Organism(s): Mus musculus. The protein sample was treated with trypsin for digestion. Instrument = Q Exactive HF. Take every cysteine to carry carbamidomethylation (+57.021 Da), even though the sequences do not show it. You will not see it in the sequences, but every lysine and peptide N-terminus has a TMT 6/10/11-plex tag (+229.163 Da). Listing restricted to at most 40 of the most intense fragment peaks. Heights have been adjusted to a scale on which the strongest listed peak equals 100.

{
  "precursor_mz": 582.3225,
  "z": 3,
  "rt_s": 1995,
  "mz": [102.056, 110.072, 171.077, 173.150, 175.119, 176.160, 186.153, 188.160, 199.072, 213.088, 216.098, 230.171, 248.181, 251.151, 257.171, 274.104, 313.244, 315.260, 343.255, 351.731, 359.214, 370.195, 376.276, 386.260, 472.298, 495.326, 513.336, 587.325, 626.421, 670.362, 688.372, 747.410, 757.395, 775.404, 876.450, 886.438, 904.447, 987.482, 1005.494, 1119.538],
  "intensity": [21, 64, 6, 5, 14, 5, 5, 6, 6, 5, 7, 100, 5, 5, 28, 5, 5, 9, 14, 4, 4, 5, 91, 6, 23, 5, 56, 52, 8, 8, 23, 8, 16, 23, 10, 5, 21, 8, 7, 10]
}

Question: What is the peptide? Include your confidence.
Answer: LEDTSETNLHK (firm)

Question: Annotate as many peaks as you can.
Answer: whole tag (230.171), y1 (376.276), immonium H (110.072), y2 (513.336), b3 (587.325), y2 2+ (257.171), b2 (472.298), b4 (688.372), b5 (775.404), immonium E (102.056), b6 (904.447), b5-H2O (757.395), b1 (343.255), a6 (876.450), b8 (1119.538), a1 (315.260), a5 (747.410), b7-H2O (987.482), y3 (626.421), b4-H2O (670.362), b7 (1005.494), internal-TN (216.098), internal-LH (251.151), y2-H2O (495.326), b6-H2O (886.438)

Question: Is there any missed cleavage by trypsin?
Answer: None present.